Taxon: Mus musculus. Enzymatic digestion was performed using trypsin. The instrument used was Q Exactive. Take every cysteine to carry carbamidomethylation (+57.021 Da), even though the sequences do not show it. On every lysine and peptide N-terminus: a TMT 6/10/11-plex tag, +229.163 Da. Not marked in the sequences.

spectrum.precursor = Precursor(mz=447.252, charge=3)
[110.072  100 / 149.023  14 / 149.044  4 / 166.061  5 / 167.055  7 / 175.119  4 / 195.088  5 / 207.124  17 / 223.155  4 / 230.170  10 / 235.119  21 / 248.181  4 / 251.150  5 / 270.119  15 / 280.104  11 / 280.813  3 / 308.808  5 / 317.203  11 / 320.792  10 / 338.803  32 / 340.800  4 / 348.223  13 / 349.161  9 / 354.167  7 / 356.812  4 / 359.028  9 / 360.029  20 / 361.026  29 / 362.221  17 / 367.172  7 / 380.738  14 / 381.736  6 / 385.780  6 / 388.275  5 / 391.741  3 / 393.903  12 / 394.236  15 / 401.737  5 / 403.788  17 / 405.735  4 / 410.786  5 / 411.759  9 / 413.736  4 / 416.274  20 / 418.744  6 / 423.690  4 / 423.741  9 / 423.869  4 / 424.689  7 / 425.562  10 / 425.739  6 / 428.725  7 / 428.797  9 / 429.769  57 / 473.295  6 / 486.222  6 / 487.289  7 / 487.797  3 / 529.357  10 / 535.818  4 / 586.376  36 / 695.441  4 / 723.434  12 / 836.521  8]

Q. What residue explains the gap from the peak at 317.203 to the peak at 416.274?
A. Peak-to-peak difference 99.071; matches valine (V), residue mass 99.068.

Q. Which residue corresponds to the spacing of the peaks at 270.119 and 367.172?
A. The two peaks differ by 97.053; this matches proline (P), residue mass 97.053.

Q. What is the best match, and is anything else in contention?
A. SVIGHLHPHGG
Certainty: confident, 99%

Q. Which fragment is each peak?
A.
- 110.07: immonium H
- 586.38: b4
- 416.27: b2
- 362.22: b5 2+
- 270.12: y3
- 723.43: b5
- 317.20: b1
- 230.17: whole tag
- 529.36: b3
- 349.16: y4-H2O
- 836.52: b6
- 487.29: b7 2+
- 367.17: y4
- 388.28: a2
- 695.44: a5
- 535.82: b8 2+

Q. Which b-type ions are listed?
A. b1, b2, b3, b4, b5, b6, b7 and b8.